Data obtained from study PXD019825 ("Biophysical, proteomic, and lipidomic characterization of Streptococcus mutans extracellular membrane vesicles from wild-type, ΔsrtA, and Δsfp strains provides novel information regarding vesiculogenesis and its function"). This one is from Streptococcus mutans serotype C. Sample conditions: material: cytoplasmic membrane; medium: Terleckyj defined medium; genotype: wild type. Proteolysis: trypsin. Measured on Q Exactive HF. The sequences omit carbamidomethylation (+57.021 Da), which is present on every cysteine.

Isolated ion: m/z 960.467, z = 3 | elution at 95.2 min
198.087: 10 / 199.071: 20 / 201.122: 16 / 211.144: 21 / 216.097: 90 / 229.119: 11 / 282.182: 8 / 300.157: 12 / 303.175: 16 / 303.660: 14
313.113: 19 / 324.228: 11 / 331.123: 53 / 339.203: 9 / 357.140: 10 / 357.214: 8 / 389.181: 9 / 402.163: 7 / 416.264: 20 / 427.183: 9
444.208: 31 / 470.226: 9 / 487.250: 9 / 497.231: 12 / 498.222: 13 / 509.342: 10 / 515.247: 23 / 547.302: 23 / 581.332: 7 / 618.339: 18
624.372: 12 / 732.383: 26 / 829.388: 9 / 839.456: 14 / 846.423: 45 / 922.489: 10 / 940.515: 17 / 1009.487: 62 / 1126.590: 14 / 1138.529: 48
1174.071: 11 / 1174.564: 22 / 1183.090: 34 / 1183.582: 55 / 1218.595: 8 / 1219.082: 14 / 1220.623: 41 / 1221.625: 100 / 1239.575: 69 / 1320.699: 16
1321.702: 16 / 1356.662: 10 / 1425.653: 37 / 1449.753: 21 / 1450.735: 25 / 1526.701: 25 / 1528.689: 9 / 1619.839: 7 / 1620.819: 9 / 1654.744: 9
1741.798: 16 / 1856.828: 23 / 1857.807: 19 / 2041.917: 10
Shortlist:
#1 NTDLAPLLGKDSQTWTEYNNAMLQR (firm)
Cleavages seen: 19 of 24 | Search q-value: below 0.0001 | Source protein: LTA synthase family protein (IGS65_004215, A0AAX1K4M8) | Protein positions: 497-521 | Species: Streptococcus mutans | Neutral mass: 2878.379 Da | Order not shown by the fragments: N1-T2, P6-L8, G9-K10, Q24-R25
Assignments: 198.087 b2-H2O+, 199.071 b2-NH3+, 201.122 internal DL-CO, 211.144 internal PL, 216.097 b2+, 229.119 internal DL, 282.182 internal LAP, 300.157 internal DLA, 303.175 y2+, 313.113 b3-H2O+, 324.228 internal PLL, 331.123 b3+, 389.181 internal TWT, 416.264 y3+, 427.183 b4-NH3+, 444.208 b4+, 487.250 a5+, 497.231 b5-H2O+, 498.222 b5-NH3+, 509.342 internal PLLGK, 515.247 b5+, 547.302 y4+, 618.339 y5+, 624.372 internal PLLGKD, 732.383 y6+, 829.388 y7-NH3+, 846.423 y7+, 1009.487 y8+, 1138.529 y9+, 1174.071 y20-H2O++, 1174.564 y20-NH3++, 1183.090 y20++, 1183.582 y20++ isotope, 1218.595 y21++, 1239.575 y10+, 1425.653 y11+, 1526.701 y12+, 1654.744 y13+, 1741.798 y14+, 1856.828 y15+, 2041.917 y17+